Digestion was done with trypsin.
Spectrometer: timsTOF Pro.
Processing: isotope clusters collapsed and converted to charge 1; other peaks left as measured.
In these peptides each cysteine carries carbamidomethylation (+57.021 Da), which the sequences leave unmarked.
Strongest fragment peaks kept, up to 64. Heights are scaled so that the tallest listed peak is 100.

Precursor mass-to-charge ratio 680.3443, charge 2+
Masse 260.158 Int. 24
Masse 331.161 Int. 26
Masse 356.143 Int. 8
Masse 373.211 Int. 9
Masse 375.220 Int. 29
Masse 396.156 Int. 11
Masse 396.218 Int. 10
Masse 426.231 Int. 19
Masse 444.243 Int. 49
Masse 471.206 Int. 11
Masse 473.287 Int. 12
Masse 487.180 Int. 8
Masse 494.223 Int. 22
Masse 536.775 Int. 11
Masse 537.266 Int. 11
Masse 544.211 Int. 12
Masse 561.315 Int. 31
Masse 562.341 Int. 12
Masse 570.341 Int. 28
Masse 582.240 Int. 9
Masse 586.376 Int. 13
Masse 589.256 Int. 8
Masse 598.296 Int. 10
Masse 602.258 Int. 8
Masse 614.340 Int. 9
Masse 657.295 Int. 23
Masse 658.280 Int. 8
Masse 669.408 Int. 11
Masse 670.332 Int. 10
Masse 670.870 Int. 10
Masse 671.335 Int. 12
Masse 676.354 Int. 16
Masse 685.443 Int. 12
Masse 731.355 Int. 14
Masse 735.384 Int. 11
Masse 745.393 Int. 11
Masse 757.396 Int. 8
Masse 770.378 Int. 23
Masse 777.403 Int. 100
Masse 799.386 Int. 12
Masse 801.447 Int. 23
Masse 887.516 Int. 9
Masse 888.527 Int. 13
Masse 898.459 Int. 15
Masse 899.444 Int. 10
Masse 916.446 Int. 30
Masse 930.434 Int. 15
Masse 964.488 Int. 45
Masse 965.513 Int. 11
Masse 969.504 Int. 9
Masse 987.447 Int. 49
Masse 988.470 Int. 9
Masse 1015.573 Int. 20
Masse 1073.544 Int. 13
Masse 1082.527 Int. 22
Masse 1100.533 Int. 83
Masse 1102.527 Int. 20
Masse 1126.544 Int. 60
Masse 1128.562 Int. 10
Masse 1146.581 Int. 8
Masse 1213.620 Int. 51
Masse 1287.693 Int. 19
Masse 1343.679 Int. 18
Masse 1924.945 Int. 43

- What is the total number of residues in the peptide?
  The peptide has 12 residues.

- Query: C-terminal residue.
  That is glutamine (Q).

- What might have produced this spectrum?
  1) SDKLPEEMGLLQ | 0.99

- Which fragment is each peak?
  [(260.158, "y2"), (331.161, "b3"), (356.143, "PEE internal"), (426.231, "b4-18"), (444.243, "b4"), (494.223, "b9^2"), (544.211, "PEEMG internal"), (561.315, "y5"), (598.296, "b11-18^2"), (657.295, "PEEMGL internal"), (670.332, "b6"), (671.335, "parent-18^2"), (799.386, "b7"), (916.446, "y8"), (930.434, "b8"), (987.447, "b9"), (1082.527, "b10-18"), (1100.533, "b10"), (1213.620, "b11")]

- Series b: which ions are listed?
  b3, b4, b6, b7, b8, b9, b10 and b11.